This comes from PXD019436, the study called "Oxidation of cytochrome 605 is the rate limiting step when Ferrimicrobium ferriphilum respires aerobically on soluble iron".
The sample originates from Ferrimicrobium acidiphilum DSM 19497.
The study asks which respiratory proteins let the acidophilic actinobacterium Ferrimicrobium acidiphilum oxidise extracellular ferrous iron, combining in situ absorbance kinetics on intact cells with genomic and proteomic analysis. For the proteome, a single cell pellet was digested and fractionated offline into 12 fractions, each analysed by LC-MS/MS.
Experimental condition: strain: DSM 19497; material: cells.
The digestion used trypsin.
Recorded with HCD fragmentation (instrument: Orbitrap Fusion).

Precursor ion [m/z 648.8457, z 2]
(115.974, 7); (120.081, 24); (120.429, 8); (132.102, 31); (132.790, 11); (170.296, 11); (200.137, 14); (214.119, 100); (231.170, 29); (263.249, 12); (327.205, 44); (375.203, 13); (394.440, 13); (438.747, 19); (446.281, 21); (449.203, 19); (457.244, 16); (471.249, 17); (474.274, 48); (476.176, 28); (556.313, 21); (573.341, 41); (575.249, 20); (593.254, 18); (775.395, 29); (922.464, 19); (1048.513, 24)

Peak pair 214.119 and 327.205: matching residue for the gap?
A residue mass of 113.084, that of leucine or isoleucine (L/I), matches the observed gap of 113.086.

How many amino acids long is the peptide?
12 residues long.

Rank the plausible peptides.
{"VNIFVSDFGSVL": "secure"}

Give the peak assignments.
120.081 -> Imm-F; 132.102 -> y1; 214.119 -> b2; 231.170 -> y2; 327.205 -> b3; 375.203 -> internal-NIF; 449.203 -> internal-FVSD; 457.244 -> b4-NH3; 474.274 -> b4; 556.313 -> b5-NH3; 573.341 -> b5; 775.395 -> b7; 922.464 -> b8; 1048.513 -> b10-H2O

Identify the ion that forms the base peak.
m/z 214.119, ion b2, the first 2 residues (VN), charge 1+.